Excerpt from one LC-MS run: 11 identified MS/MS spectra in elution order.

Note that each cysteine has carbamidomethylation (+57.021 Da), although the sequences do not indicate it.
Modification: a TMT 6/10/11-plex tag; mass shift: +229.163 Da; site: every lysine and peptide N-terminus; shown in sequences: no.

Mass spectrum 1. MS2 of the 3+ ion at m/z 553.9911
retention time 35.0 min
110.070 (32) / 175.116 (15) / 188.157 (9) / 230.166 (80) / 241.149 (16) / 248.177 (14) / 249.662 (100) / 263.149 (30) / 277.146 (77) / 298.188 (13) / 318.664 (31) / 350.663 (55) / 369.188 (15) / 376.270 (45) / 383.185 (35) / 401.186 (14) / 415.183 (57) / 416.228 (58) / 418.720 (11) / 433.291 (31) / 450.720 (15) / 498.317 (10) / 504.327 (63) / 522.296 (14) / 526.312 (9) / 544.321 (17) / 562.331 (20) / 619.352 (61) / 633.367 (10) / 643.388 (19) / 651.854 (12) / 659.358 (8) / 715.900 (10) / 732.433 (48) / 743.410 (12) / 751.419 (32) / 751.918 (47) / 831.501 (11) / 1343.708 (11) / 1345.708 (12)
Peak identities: 376.270 [y1], 633.367 [y3], 659.358 [y9++], 544.321 [b3], 643.388 [b4], 526.312 [b3-H2O], 230.166 [whole tag]
Proposed peptide: LNSVVERQEK (confidence 90%)

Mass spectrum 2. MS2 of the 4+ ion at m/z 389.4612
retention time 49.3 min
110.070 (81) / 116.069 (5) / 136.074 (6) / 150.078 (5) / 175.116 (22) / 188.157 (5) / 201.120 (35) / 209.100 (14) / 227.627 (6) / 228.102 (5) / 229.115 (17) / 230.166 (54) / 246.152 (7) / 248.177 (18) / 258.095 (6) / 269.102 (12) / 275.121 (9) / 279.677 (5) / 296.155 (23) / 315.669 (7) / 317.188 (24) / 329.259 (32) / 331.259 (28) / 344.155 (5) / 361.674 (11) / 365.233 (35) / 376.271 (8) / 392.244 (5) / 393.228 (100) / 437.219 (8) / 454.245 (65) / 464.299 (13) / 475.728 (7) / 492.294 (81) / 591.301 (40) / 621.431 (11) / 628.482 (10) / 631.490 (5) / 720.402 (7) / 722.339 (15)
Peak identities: 175.116 [y1], 246.152 [y2], 317.188 [y3], 454.245 [y4], 227.627 [y4++], 591.301 [y5], 296.155 [y5++], 722.339 [y6], 361.674 [y6++], 475.728 [y8++], 393.228 [b1], 492.294 [b2], 720.402 [b4], 437.219 [y4-NH3], 365.233 [a1], 464.299 [a2], 201.120 [int(ID-CO)], 209.100 [int(HA)], 229.115 [int(ID)], 269.102 [int(MH)], 275.121 [int(HH)], 110.070 [immonium H], 136.074 [immonium Y], 230.166 [whole tag]
Proposed peptide: YVIDLMHHAAR (confidence 99%)

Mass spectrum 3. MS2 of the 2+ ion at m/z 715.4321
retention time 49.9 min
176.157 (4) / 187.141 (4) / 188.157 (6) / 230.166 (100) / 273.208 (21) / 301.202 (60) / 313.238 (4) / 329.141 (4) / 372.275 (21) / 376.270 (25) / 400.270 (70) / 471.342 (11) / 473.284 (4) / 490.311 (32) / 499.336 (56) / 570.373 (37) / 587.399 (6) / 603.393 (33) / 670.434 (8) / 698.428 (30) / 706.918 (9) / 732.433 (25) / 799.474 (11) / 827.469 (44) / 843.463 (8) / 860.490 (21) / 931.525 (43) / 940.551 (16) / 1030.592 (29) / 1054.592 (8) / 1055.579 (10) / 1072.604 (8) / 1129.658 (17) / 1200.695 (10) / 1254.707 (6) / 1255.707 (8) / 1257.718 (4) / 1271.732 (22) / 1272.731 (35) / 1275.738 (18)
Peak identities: 376.270 [y1], 490.311 [y2], 603.393 [y3], 732.433 [y4], 860.490 [y5], 931.525 [y6], 1030.592 [y7], 1129.658 [y8], 301.202 [b1], 400.270 [b2], 499.336 [b3], 570.373 [b4], 698.428 [b5], 827.469 [b6], 940.551 [b7], 1054.592 [b8], 473.284 [y2-NH3], 843.463 [y5-NH3], 273.208 [a1], 372.275 [a2], 471.342 [a3], 670.434 [a5], 799.474 [a6], 706.918 [prec-NH3++], 329.141 [int(AQE)], 230.166 [whole tag]
Proposed peptide: AVVAQELNK (confidence 99%)

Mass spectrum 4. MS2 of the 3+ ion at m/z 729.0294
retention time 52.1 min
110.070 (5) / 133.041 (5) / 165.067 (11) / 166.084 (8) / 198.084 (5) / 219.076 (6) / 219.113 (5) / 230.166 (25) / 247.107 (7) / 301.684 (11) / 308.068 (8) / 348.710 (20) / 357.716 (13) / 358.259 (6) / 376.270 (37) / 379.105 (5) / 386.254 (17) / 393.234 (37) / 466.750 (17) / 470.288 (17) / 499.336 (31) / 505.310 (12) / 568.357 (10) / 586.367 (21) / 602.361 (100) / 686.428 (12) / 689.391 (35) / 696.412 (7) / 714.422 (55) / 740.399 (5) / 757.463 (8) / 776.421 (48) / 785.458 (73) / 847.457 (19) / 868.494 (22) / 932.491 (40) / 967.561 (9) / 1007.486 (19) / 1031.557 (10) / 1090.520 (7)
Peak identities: 376.270 [y1], 505.310 [y2], 602.361 [y3], 301.684 [y3++], 689.391 [y4], 776.421 [y5], 847.457 [y6], 1007.486 [y7], 386.254 [b2], 499.336 [b3], 586.367 [b4], 714.422 [b5], 785.458 [b6], 932.491 [b7], 1031.557 [b8], 1090.520 [y8-CH4SO], 568.357 [b4-H2O], 696.412 [b5-H2O], 868.494 [b7-CH4SO], 967.561 [b8-CH4SO], 358.259 [a2], 686.428 [a5], 757.463 [a6], 219.076 [int(AM(ox))], 219.113 [int(M(ox)V-CO)], 247.107 [int(M(ox)V)], 308.068 [int(M(ox)C)], 379.105 [int(M(ox)CA)], 133.041 [immonium C(cam)], 230.166 [whole tag]
Proposed peptide: GVLSQAM(ox)VM(ox)CASSPEK (confidence 99%)

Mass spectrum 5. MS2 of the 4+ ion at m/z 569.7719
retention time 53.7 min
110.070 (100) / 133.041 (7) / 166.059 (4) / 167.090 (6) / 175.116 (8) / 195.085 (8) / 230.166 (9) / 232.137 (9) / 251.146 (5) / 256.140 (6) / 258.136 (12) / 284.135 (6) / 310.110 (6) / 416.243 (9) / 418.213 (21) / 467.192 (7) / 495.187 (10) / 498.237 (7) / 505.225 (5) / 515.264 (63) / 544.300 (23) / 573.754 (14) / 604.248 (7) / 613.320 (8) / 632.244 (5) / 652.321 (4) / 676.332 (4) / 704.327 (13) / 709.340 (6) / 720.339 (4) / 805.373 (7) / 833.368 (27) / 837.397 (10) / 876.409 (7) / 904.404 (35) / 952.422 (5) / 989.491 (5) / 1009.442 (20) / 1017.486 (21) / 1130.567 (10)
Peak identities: 175.116 [y1], 232.137 [y2], 418.213 [y3], 515.264 [y4], 258.136 [y4++], 652.321 [y5], 709.340 [y6], 837.397 [y7], 952.422 [y8], 1009.442 [y9], 505.225 [y9++], 573.754 [y10++], 416.243 [b1], 544.300 [b2], 704.327 [b3], 833.368 [b4], 904.404 [b5], 1017.486 [b6], 1130.567 [b7], 720.339 [b10++], 498.237 [y4-NH3], 676.332 [a3], 805.373 [a4], 876.409 [a5], 989.491 [a6], 167.090 [int(HG-CO)], 195.085 [int(HG)], 251.146 [int(LH)], 256.140 [int(PW-CO)], 284.135 [int(PW)], 310.110 [int(HGD)], 110.070 [immonium H], 133.041 [immonium C(cam)], 230.166 [whole tag]
Proposed peptide: WQCEALLHGDQGHPWGR (confidence 99%)

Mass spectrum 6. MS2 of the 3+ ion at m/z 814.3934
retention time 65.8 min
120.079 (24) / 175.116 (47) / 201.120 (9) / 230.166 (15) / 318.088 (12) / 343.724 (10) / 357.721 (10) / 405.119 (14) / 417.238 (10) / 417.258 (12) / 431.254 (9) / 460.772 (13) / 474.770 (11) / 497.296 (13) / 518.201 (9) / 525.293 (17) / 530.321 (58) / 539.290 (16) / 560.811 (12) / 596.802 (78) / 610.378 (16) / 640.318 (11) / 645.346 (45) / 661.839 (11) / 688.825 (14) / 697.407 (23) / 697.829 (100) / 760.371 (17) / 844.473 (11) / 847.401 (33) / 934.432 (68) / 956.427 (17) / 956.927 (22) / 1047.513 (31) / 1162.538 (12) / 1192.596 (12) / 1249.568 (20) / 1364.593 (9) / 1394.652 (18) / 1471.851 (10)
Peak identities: 175.116 [y1], 417.238 [y3], 530.321 [y4], 645.346 [y5], 760.371 [y6], 847.401 [y7], 934.432 [y8], 1047.513 [y9], 1162.538 [y10], 1249.568 [y11], 1364.593 [y12], 357.721 [b4++], 431.254 [b5++], 474.770 [b6++], 539.290 [b7++], 1192.596 [b8], 596.802 [b8++], 640.318 [b9++], 1394.652 [b10], 697.829 [b10++], 956.427 [b15++], 497.296 [b2-NH3], 610.378 [b3-NH3], 697.407 [b4-NH3], 844.473 [b5-NH3], 688.825 [b10-H2O++], 201.120 [int(LS)], 318.088 [int(DSD)], 405.119 [int(SSDD)], 120.079 [immonium F], 230.166 [whole tag], 956.927 [b15++ iso1]
Proposed peptide: RQLSFSEDSDLSSDDILER (confidence 99%)

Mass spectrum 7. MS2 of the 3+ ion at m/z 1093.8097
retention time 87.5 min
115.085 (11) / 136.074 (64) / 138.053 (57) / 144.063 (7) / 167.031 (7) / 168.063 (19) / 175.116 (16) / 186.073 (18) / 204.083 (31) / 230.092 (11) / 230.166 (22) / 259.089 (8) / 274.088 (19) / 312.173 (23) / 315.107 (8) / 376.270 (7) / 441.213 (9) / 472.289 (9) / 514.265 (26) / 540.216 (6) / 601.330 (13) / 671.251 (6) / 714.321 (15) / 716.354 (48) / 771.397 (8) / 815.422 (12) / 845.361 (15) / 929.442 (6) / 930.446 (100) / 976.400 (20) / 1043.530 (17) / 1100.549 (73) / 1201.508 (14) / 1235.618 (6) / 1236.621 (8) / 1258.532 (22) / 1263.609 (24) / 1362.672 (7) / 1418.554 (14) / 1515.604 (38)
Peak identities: 175.116 [y1], 312.173 [y2], 441.213 [y3], 714.321 [y5], 845.361 [y6], 976.400 [y7], 1201.508 [y9], 1258.532 [y10], 1418.554 [y11], 1515.604 [y12], 472.289 [b2], 601.330 [b3], 716.354 [b4], 815.422 [b5], 930.446 [b6], 1043.530 [b7], 1100.549 [b8], 1263.609 [b9], 1362.672 [b10], 1235.618 [a9], 259.089 [int(EE)], 315.107 [int(PCG)], 540.216 [int(CLEH)], 671.251 [int(PCGPQM)], 136.074 [immonium Y], 230.166 [whole tag], 1236.621 [a9 iso1]
Proposed peptide: LEEDVDLGYVEDGTPCGPQMMCLEHR (confidence 99%)

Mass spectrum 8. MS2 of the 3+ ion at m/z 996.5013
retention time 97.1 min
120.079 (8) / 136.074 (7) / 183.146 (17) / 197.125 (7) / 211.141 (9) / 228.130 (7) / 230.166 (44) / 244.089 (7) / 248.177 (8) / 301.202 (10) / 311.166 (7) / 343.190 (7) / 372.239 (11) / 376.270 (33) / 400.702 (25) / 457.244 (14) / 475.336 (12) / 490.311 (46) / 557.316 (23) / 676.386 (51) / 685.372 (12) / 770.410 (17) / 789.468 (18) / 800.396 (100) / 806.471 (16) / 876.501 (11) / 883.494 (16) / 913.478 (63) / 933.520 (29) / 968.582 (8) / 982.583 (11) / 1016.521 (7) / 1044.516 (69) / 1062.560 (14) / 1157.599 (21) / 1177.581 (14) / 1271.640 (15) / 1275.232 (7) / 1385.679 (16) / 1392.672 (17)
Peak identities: 376.270 [y1], 490.311 [y2], 676.386 [y3], 789.468 [y4], 876.501 [y5], 933.520 [y6], 1062.560 [y7], 1177.581 [y8], 1392.672 [y10], 301.202 [b1], 372.239 [b2], 557.316 [b4], 685.372 [b5], 800.396 [b6], 913.478 [b7], 1044.516 [b8], 1157.599 [b9], 1271.640 [b10], 1385.679 [b11], 1016.521 [a8], 183.146 [int(PL-CO)], 211.141 [int(PL)], 228.130 [int(IN)], 244.089 [int(QD)], 230.166 [whole tag]
Proposed peptide: AAGQQDLMINNPLSQDEGSLWNK (confidence 99%)

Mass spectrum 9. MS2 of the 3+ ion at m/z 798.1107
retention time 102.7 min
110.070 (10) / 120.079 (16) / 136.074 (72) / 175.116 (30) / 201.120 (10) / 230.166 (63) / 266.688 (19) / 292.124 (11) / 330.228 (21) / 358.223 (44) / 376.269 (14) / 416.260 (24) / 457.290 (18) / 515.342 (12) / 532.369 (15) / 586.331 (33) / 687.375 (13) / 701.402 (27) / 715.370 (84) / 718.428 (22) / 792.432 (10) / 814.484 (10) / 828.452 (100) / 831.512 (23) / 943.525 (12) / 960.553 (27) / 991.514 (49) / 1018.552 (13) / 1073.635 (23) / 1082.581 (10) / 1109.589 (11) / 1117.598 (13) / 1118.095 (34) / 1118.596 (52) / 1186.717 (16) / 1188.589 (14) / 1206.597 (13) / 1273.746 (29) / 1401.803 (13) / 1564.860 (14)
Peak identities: 175.116 [y1], 532.369 [y2], 266.688 [y2++], 718.428 [y4], 831.512 [y5], 416.260 [y5++], 960.553 [y6], 1073.635 [y7], 1186.717 [y8], 1273.746 [y9], 1401.803 [y10], 1564.860 [y11], 358.223 [b1], 457.290 [b2], 586.331 [b3], 715.370 [b4], 828.452 [b5], 991.514 [b6], 1206.597 [b8], 515.342 [y2-NH3], 701.402 [y4-NH3], 814.484 [y5-NH3], 943.525 [y6-NH3], 1188.589 [b8-H2O], 330.228 [a1], 687.375 [a4], 792.432 [prec-NH3+++], 201.120 [int(SL)], 292.124 [int(YQ)], 136.074 [immonium Y], 230.166 [whole tag]
Proposed peptide: QVEELYQSLLELGEKR (confidence 99%)

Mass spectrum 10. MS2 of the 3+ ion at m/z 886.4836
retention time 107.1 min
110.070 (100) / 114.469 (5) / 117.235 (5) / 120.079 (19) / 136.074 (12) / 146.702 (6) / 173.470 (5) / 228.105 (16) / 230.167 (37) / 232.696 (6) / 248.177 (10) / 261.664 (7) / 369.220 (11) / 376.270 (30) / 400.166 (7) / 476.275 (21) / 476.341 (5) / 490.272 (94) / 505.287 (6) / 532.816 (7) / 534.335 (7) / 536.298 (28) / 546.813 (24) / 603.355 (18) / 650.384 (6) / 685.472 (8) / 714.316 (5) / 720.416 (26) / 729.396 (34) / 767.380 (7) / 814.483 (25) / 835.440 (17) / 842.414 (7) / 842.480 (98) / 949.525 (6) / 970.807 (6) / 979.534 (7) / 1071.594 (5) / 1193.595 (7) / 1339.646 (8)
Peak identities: 376.270 [y1], 536.298 [y2], 720.416 [y4], 835.440 [y5], 1339.646 [y9], 729.396 [b6], 842.480 [b7], 979.534 [b8], 490.272 [b8++], 546.813 [b9++], 603.355 [b10++], 814.483 [a7], 110.070 [immonium H], 120.079 [immonium F], 230.167 [whole tag]
Proposed peptide: LGANSGLHIIIFDEIDAICK (confidence 90%)

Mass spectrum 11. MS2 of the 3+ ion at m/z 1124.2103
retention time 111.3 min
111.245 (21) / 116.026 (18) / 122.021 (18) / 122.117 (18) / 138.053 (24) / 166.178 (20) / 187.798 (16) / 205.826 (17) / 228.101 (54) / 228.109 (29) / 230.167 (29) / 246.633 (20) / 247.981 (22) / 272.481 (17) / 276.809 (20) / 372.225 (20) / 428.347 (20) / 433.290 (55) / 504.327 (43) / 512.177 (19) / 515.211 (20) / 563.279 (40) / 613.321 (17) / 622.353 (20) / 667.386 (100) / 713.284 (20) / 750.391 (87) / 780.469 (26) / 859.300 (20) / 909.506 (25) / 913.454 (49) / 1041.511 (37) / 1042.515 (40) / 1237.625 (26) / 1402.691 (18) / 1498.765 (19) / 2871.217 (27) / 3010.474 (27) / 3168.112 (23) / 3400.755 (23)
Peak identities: 433.290 [y2], 504.327 [y3], 667.386 [y4], 780.469 [y5], 909.506 [y6], 750.391 [b4], 913.454 [b5], 1041.511 [b6], 1237.625 [b8-H2O], 230.167 [whole tag], 1042.515 [b6 iso1]
Proposed peptide: LMFEYQTLLEEPQYGENM(ox)EIYAGK (confidence 90%)

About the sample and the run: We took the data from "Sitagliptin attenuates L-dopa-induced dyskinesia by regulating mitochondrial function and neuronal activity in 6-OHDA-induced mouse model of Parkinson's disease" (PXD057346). The specimen is from Mus musculus. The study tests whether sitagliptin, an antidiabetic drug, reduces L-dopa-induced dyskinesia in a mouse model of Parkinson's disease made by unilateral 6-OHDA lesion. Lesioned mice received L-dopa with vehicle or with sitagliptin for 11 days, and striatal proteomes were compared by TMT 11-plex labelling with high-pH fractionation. The sample: run type: fraction series; material: striatum; mixed conditions: vehicle + L-dopa and sitagliptin + L-dopa; fraction: fraction 01. Digested with trypsin. For these measurements the instrument was Orbitrap Exploris 240 and fragmentation was done by HCD.